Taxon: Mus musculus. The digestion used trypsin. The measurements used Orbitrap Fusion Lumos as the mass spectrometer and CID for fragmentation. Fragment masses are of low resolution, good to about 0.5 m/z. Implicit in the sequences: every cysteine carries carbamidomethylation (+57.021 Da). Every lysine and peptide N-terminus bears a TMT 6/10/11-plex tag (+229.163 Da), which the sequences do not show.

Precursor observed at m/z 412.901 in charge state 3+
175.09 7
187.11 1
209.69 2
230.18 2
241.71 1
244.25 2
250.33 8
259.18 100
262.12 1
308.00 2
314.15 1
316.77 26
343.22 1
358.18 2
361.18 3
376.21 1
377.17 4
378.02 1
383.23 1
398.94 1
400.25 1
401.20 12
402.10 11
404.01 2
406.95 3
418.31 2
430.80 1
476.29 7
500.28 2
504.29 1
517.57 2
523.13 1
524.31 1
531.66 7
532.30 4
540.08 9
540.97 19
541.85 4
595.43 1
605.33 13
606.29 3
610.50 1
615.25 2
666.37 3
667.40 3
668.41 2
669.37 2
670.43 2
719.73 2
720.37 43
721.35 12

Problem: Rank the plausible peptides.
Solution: FVEDVSRR
Reliability: almost certain, 99%
Close rivals: none close

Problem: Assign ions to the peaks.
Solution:
175.09 → y1
209.69 → y3++
250.33 → y4-H2O++
259.18 → y4++
316.77 → y5++
377.17 → b1
378.02 → b1 13C
401.20 → y3-NH3 or b5-H2O++
418.31 → y3
476.29 → b2
605.33 → b3
606.29 → b3 13C
720.37 → b4
721.35 → b4 13C

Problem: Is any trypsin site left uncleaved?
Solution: Count: 1. Location: after R7.

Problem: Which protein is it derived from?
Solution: Collagen alpha-2(VI) chain (Col6a2, Q02788), residues 870 to 877.

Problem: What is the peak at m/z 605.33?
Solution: The ion b3 gives the peak at m/z 605.33; it corresponds to the first 3 residues (FVE), charge 1+.

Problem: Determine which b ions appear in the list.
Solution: b1, b2, b3 and b4.